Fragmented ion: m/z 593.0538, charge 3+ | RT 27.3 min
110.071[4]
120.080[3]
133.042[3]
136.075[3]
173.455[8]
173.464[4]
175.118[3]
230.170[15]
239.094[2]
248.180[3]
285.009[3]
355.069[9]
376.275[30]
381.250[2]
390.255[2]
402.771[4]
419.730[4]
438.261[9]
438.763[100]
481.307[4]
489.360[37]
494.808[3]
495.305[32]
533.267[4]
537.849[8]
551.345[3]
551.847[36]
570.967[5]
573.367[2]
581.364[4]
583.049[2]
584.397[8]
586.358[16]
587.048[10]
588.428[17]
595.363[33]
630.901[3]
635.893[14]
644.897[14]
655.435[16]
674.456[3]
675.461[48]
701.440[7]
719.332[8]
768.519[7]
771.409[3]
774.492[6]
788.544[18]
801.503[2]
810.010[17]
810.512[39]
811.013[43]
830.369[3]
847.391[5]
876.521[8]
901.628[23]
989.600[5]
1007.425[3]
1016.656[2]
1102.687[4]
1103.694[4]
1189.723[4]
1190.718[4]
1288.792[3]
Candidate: (tmt)-K(tmt)SSDILSVLK(tmt)
Probability correct: 99%
Close rivals: nothing close
Mods: a TMT 6/10/11-plex tag on the N-terminus, a TMT 6/10/11-plex tag on K1 and a TMT 6/10/11-plex tag on K10 | Formula: C72[13C]12H148N15[15N]3O22 | Calculated monoisotopic mass: 1776.1329 Da | Cleavages seen: 9 of 9 | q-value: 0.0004 | Protein: Ras GTPase-activating-like protein IQGAP2 (IQGAP2, Q13576) | Taxon: Homo sapiens | Precursor neutral mass: 1776.140 Da | Stretches of unproven order: none
Peaks accounted for: whole tag (230.17), y1 (376.28), b3++ (381.25), b4++ (438.76), y2 (489.36), b5++ (495.31), b6++ (551.85), b7-H2O++ (586.36), parent-H2O+++ (587.05), y3 (588.43), b7++ (595.36), b8-H2O++ (635.89), b8++ (644.90), b2 (674.46), y4 (675.46), b9++ (701.44), y5 (788.54), b4 (876.52), y6 (901.63), b5 (989.60), y7 (1016.66), b6 (1102.69), y8 (1103.69), b7 (1189.72), y9 (1190.72), b8 (1288.79)

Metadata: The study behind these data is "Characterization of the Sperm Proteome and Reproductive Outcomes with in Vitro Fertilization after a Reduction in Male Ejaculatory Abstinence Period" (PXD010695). The sample under study is from Homo sapiens. Proteolysis: trypsin. The instrument was Orbitrap Fusion, and the fragmentation method was HCD.